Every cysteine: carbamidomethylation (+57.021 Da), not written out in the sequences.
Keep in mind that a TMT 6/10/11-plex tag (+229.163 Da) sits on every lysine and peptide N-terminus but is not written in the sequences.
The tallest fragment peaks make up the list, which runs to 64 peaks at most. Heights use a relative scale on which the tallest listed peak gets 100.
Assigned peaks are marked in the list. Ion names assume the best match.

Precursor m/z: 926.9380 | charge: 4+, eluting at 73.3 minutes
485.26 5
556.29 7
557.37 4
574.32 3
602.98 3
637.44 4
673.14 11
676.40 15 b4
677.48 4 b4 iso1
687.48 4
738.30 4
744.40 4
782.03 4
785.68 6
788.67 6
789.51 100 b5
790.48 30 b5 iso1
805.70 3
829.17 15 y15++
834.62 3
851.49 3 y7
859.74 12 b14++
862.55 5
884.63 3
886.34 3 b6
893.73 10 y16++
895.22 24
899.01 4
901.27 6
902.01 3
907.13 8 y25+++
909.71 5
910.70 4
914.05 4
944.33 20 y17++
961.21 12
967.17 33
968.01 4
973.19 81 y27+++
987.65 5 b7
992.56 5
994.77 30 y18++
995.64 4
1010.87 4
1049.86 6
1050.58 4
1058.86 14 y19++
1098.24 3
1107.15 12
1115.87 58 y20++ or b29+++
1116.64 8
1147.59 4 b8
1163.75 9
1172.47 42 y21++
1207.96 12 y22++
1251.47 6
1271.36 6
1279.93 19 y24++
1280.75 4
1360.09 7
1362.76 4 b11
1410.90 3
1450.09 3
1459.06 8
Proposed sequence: SETEIPTCGSALNQTTESSQSFVAVHHSEEGR
Confidence in the match: high
Mods: only the fixed ones | Matched intensity: 64% | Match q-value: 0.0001 | From protein: E3 ubiquitin-protein ligase Praja-2 (PJA2, O43164) | Position in protein: 98-129 | Neutral mass: 3703.723 Da

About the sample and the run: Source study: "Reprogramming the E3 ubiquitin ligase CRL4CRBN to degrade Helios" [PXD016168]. The sample was prepared from Homo sapiens. Experimental condition: run type: fraction series; strain: Jurkat; material: cells; health: T-cell acute lymphoblastic leukemia cell line; time: 4 hours; tmt channels: vehicle (DMSO) x3, ALV1 1 µM, ALV2 1 µM; fraction: 12. Enzyme: trypsin. The instrument in this experiment was Orbitrap Fusion Lumos; ions were fragmented by CID. Fragment masses are of low resolution, good to about 0.5 m/z.